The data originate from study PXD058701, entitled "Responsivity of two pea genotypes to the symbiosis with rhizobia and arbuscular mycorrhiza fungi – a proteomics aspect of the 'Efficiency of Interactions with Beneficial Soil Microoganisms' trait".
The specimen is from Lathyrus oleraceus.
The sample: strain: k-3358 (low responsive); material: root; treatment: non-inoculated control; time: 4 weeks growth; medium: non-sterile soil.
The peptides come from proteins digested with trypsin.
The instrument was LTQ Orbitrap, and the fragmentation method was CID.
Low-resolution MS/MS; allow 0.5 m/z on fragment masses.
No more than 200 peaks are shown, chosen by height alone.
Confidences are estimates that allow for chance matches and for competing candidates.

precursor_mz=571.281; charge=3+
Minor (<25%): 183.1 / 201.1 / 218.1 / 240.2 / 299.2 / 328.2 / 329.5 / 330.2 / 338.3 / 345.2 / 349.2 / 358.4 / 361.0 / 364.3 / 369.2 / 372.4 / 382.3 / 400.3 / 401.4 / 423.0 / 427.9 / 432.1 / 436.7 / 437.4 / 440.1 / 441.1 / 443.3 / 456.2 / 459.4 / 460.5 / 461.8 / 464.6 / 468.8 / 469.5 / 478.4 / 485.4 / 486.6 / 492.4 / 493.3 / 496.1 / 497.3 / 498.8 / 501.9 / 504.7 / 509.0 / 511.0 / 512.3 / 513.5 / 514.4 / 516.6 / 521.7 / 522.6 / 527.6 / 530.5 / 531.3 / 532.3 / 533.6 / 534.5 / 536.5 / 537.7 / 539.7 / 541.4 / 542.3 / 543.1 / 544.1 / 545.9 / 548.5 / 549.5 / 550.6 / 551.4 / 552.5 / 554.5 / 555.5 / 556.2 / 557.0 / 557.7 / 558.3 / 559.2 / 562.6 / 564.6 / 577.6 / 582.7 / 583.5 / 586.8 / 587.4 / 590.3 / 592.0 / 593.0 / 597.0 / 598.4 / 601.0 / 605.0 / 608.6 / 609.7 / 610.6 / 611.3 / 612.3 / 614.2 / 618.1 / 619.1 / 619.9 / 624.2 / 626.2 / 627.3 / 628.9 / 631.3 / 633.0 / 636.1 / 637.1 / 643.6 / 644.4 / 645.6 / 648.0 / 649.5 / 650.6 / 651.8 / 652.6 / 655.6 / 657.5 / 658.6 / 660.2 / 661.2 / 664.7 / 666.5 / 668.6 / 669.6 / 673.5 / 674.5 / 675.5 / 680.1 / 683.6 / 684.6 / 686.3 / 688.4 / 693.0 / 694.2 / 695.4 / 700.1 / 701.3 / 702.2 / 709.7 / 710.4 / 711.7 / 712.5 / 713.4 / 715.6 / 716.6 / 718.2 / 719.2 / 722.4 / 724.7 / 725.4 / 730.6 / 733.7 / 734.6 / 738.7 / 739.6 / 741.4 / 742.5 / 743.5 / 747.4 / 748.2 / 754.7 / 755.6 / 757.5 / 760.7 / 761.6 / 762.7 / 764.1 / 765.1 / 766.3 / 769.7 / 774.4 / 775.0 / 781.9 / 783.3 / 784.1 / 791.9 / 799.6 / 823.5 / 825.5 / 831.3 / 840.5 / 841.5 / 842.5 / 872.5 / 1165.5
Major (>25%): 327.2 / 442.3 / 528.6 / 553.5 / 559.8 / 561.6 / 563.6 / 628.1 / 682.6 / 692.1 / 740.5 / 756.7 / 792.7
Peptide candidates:
1. [+42.0106]-SAEKERETQVYMAK (0.99)
PTMs: acetylation on the N-terminus | Chemical formula: C72H118N20O26S | Theoretical neutral mass: 1710.8247 Da | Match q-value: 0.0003 | From protein: Growth-regulating factor 12 (KIW84_023781, A0A9D4YDV1) | Protein positions: 2-15 | Neutral mass: 1710.821 Da | Residues whose order the peaks leave open: T8-Q9, M12-K14
Peak identities: 201.1 b_2, 330.2 b_3, 349.2 y_3, 372.4 b_6^2+, 436.7 b_7^2+, 461.8 y_11^3+, 512.3 y_4, 513.5 y_4 isotope, 528.6 y_13^3+, 551.4 b_9^2+, 563.6 y_9^2+, 592.0 b_10-H2O^2+, 601.0 b_10^2+, 611.3 y_5, 612.3 y_5 isotope, 628.1 y_10^2+, 673.5 b_11-H2O^2+, 682.6 b_11^2+, 692.1 y_11^2+, 739.6 y_6 or b_12-NH3^2+, 748.2 b_12^2+ or y_12-NH3^2+, 756.7 y_12^2+, 774.4 b_13-H2O^2+, 791.9 y_13^2+, 872.5 b_7